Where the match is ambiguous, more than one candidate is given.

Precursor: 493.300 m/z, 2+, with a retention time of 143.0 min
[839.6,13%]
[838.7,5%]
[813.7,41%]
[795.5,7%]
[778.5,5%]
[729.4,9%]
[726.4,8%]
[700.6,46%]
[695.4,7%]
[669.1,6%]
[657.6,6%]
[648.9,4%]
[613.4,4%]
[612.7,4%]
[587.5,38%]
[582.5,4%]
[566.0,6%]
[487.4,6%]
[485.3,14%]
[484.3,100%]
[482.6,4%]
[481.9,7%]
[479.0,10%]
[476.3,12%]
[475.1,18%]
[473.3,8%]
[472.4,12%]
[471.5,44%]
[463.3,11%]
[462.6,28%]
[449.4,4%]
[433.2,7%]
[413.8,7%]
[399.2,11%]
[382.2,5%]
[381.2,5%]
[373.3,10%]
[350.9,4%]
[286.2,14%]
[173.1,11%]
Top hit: (+43.01)-EILDVIIK
How sure: 85%
Alternative assignments: none close
Modifications: carbamylation on the N-terminus
Explained intensity: 55%
Bond coverage: 6 of 7
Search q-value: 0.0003
Taxon: Bacillus subtilis
Observed mass: 984.585 Da
Order taken from the database: D4-V5
Identified fragments:
373.3 → y3
587.5 → y5
700.6 → y6
350.9 → y6 2+
813.7 → y7
173.1 → b1
286.2 → b2
399.2 → b3
613.4 → b5
726.4 → b6
839.6 → b7
795.5 → y7-H2O
381.2 → b3-H2O
484.3 → prec-H2O 2+

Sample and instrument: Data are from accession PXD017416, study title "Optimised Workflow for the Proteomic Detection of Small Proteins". Species: Bacillus subtilis subsp. subtilis str. 168. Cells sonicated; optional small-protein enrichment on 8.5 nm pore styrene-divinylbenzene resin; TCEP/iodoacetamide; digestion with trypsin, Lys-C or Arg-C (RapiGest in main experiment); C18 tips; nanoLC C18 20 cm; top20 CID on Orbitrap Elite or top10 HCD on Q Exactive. Sample conditions: strain: 168 trp+; material: cells; extract: Lys-C digest; method: LTQ Orbitrap Elite, CID. For digestion, trypsin was used. Fragmentation was carried out by CID. MS2 resolution: low (0.5 m/z tolerance).